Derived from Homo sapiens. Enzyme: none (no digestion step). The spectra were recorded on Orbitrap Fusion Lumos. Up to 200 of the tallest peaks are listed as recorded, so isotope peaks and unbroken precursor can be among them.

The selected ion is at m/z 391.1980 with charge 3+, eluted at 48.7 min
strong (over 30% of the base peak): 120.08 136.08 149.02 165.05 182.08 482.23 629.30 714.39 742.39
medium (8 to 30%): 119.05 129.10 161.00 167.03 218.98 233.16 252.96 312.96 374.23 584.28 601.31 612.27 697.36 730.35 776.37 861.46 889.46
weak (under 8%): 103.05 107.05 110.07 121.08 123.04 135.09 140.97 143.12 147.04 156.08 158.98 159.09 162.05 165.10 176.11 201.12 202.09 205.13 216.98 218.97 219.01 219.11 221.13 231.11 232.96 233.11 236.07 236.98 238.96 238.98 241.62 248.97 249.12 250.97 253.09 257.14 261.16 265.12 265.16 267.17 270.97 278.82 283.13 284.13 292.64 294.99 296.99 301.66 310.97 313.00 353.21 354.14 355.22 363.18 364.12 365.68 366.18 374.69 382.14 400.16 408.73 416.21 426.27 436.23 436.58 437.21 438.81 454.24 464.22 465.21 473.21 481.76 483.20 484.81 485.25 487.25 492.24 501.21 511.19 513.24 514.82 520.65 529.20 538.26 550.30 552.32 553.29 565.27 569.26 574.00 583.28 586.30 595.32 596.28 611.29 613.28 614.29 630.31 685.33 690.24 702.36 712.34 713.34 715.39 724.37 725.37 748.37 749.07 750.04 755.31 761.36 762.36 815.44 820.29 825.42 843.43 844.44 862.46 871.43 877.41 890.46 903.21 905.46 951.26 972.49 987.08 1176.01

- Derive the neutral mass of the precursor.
  The value is 1170.572 Da, the product of (m/z − 1.00728) and 3.

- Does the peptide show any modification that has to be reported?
  No, none.

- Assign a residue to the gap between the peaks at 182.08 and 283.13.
  A gap of 101.05 fits threonine (T), residue mass 101.05.

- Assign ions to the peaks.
  182.08  y1+
283.13  y2+
482.23  b4+
241.62  b4++
629.30  b5+
742.39  b6+
889.46  b7+
265.12  y2-H2O+
513.24  y8-H2O++
464.22  b4-H2O+
465.21  b4-NH3+
233.11  b4-NH3++
611.29  b5-H2O+
612.27  b5-NH3+
724.37  b6-H2O+
725.37  b6-NH3+
363.18  b6-NH3++
436.23  b7-H2O++
972.49  b8-H2O+
454.24  a4+
601.31  a5+
714.39  a6+
861.46  a7+
221.13  internal-FT-CO
231.11  internal-FT-H2O
233.16  internal-FI-CO
249.12  internal-FT
253.09  internal-DH
261.16  internal-FI
354.14  internal-TDH
400.16  internal-DHF
501.21  internal-TDHF
110.07  imm H
120.08  imm F
136.08  imm Y
121.08  imm F 13C
284.13  y2+ 13C
613.28  b5-NH3+ 13C
630.31  b5+ 13C
715.39  a6+ 13C
862.46  a7+ 13C
890.46  b7+ 13C

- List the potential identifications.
  KTDHFIFTY
Certainty: 0.99